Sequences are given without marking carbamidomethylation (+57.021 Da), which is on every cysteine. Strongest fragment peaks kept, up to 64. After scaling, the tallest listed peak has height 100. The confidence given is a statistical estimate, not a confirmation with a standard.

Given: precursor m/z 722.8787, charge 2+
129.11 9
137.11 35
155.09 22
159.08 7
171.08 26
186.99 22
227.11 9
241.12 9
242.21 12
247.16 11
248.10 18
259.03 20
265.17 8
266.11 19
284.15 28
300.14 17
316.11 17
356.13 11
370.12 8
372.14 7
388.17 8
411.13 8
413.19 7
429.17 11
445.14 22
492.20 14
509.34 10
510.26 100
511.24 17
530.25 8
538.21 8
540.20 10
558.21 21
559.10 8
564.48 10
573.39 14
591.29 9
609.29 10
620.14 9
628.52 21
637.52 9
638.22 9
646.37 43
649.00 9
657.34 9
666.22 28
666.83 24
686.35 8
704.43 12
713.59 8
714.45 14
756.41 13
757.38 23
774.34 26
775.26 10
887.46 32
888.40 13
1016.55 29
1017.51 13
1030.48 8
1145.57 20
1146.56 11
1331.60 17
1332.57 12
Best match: IGEEEIQK[Label:13C(6)15N(2)]PEEK[Label:13C(6)15N(2)] (99%)
Formula: C49[13C]12H101N11[15N]4O24 | Intensity explained: 63% | Backbone bonds with an ion: 11 of 11 | Protein: Splicing factor 3A subunit 1 (SF3A1, Q15459) | Measured neutral mass: 1443.743 Da | Order not shown by the fragments: none
Ion assignments:
137.11	y1-H2O+
155.09	y1+
171.08	b2+
266.11	y2-H2O+
284.15	y2+
300.14	b3+
411.13	b4-H2O+
413.19	y3+
429.17	b4+
492.20	y4-H2O+
510.26	y4+
511.24	y4+ isotope
530.25	a5+
540.20	b5-H2O+
558.21	b5+
559.10	b5+ isotope
573.39	y9++
646.37	y5+
666.22	y11++
756.41	y6-H2O+
757.38	y6-NH3+
774.34	y6+
775.26	y6+ isotope
887.46	y7+
888.40	y7+ isotope
1016.55	y8+
1017.51	y8+ isotope
1145.57	y9+
1146.56	y9+ isotope
1331.60	y11+
1332.57	y11+ isotope

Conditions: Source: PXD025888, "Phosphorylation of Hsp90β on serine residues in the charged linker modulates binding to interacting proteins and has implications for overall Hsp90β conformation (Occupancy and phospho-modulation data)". The biological source of the sample is Homo sapiens. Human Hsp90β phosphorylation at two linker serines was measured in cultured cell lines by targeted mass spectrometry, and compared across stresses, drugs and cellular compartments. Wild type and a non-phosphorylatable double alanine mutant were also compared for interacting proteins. Acquired on Orbitrap Fusion. Low-resolution MS/MS; allow 0.5 m/z on fragment masses.